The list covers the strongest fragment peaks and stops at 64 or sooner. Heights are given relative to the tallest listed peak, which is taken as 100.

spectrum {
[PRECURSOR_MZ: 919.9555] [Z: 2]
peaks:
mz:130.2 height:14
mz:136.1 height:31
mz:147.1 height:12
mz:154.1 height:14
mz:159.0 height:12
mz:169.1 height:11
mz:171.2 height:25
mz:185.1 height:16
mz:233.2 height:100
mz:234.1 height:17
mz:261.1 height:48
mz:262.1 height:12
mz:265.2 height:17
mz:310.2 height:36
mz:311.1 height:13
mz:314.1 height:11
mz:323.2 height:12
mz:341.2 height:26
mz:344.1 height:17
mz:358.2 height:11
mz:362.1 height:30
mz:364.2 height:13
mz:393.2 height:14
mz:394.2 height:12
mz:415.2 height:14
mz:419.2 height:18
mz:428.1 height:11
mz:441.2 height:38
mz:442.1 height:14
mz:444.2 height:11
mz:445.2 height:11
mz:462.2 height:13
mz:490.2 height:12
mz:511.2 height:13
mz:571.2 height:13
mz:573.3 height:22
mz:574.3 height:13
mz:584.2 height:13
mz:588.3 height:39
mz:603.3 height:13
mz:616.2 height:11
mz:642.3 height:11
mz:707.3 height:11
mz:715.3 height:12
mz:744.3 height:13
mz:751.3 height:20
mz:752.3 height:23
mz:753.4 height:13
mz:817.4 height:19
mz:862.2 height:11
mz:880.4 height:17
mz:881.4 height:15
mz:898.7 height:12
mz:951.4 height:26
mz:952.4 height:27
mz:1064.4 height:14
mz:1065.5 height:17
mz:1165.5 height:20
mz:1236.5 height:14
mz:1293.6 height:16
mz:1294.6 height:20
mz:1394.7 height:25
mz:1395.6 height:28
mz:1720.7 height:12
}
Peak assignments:
147.1  y(1) +K
310.2  y(2) +Y
441.2  y(3) +M
588.3  y(4) +F
751.3  y(5) +Y
880.4  y(6) +E
951.4  y(7) +A
1064.4  y(8) +I
1165.5  y(9) +T
1236.5  y(10) +A
1293.6  y(11) +G
1394.7  y(12) +T
185.1  b(2) +LA
445.2  b(4) +PY
603.3  b(6) +TG
571.2  y(4)-NH3
136.1  imm Y
442.1  y(3) M+1
Candidates:
#1 LAPYTGATIAEYFMYK, 99%
Modifications: none
Calculated mass: 1837.8961 Da
Explained intensity: 31%
From protein: ATP synthase subunit alpha (atpA, Q112Z6)
Location: 238-253
Cleavage: one end was not made by the enzyme
Stretches of unproven order: L1-A2, P3-Y4

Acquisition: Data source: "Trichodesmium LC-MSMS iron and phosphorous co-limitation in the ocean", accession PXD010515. Sample species: Trichodesmium erythraeum IMS101. Sample conditions: strain: IMS101. Enzyme used for proteolysis: trypsin. What were the spectra measured on? Orbitrap Fusion. Fragment masses are of low resolution, good to about 0.5 m/z.